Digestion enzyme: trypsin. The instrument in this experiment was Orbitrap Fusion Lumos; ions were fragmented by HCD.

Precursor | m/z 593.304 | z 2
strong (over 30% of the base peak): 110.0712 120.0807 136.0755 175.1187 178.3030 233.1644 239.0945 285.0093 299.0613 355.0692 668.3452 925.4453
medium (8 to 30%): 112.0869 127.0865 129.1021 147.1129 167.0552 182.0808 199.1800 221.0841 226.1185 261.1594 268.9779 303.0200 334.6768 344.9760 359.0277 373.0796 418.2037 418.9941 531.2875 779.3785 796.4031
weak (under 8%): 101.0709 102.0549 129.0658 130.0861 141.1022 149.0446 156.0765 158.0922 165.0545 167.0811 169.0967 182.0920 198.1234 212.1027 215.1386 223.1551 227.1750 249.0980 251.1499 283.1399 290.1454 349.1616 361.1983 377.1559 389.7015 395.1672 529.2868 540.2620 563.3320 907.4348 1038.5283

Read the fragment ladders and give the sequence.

A precursor at m/z 593.304 with charge 2+ means a neutral mass of 1184.593 Da.

Reading from the C-terminal end, the y series starts at water plus a proton (19.018):
y1 175.1187: +156.1009 = R
y2 290.1454: +115.0267 = D
y3 418.2037: +128.0583 = Q
y4 531.2875: +113.0838 = L/I
y5 668.3452: +137.0577 = H
y6 796.4031: +128.0579 = Q
y7 925.4453: +129.0422 = E
y8 1038.5283: +113.0830 = L/I
Gap from the last y ion to MH+: 147.07 = F

The spectrum is assigned to FLEQHIQDR, calculated mass 1184.594 Da. Note that the steps do not separate L from I.

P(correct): 0.99
Peak labels:
175.1187 y1
120.0807 immonium F
110.0712 immonium H
233.1644 a2
925.4453 y7
668.3452 y5
531.2875 y4
418.2037 y3
796.4031 y6
261.1594 b2
779.3785 y6-NH3
334.6768 y5²⁺
112.0869 immonium R-NH3
101.0709 immonium Q
158.0922 y1-NH3
389.7015 y6-H2O²⁺
395.1672 EQH internal
907.4348 y7-H2O
102.0549 immonium E
290.1454 y2
1038.5283 y8
377.1559 EQH-H2O internal